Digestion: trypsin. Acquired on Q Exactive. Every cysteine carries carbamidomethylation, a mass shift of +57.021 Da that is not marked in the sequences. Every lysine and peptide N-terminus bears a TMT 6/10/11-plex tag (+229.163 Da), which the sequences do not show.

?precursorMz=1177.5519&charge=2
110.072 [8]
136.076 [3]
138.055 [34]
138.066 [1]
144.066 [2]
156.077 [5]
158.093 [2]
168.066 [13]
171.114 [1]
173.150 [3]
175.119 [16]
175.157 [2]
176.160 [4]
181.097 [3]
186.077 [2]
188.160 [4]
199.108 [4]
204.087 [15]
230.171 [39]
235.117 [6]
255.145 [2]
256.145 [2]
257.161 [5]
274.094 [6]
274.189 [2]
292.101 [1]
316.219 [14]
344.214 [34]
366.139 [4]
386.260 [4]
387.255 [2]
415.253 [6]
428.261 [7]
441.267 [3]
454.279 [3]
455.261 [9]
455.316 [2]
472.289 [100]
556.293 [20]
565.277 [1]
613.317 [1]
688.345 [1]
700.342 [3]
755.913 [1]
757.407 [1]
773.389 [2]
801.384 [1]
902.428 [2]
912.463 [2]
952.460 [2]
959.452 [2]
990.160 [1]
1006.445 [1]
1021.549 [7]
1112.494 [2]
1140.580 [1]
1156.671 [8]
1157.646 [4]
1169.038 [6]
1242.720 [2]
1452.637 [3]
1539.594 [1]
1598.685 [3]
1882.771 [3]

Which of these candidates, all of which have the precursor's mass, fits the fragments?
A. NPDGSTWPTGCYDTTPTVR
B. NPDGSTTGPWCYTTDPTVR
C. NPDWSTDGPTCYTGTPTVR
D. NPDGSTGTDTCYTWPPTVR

Option B, NPDGSTTGPWCYTTDPTVR. How many b and y ions match? 11 for A, 14 for B, 6 for C and 10 for D.

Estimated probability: 99%
Ion assignments: {"y1": 175.119, "y2": 274.189, "y4": 472.289, "y8": 952.460, "y9": 1112.494, "y12": 1452.637, "b1": 344.214, "b2": 441.267, "b3": 556.293, "b4": 613.317, "b5": 700.342, "b6": 801.384, "b7": 902.428, "b8": 959.452, "y1-NH3": 158.093, "y2-NH3": 257.161, "y4-H2O": 454.279, "y4-NH3": 455.261, "a1": 316.219, "parent-NH3²⁺": 1169.038, "int(PT-CO)": 171.114, "int(PT-H2O)": 181.097, "int(PT)": 199.108, "imm(Y)": 136.076, "whole tag": 230.171}